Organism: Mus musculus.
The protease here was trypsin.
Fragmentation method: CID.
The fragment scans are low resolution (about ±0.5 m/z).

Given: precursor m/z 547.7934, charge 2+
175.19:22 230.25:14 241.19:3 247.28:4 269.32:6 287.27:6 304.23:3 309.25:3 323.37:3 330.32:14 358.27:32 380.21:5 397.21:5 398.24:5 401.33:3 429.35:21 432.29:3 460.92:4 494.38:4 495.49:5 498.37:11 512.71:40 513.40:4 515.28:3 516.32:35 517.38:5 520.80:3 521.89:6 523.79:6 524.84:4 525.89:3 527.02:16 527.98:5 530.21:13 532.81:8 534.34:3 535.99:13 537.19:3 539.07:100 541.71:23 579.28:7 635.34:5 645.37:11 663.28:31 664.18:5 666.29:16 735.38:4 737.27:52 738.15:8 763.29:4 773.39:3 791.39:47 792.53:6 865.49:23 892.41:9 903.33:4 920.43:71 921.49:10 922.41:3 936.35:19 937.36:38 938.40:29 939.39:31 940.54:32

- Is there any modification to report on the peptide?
  Yes, modified as follows: a TMT 6/10/11-plex tag on the N-terminus.

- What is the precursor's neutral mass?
  1093.572 Da, the result of (m/z minus 1.00728) times 2.

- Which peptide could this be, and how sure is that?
  * [TMT6plex]-QASFQER	very strong

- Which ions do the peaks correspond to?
  175.19 y1+; 304.23 y2+; 330.32 a1+; 358.27 b1+; 401.33 a2+; 429.35 b2+; 432.29 y3+; 498.37 b3-H2O+; 516.32 b3+; 517.38 b3+ isotope; 539.07 p-H2O++; 579.28 y4+; 635.34 a4+; 645.37 b4-H2O+; 663.28 b4+; 664.18 b4+ isotope; 666.29 y5+; 737.27 y6+; 738.15 y6+ isotope; 773.39 b5-H2O+; 791.39 b5+; 792.53 b5+ isotope; 892.41 a6+; 903.33 b6-NH3+; 920.43 b6+; 921.49 b6+ isotope

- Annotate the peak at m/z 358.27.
  The ion at m/z 358.27 is b1+, corresponding to the first residue (Q), charge 1+.

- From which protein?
  Glutamate receptor-interacting protein 1 (Grip1, Q925T6), residues 950 to 956.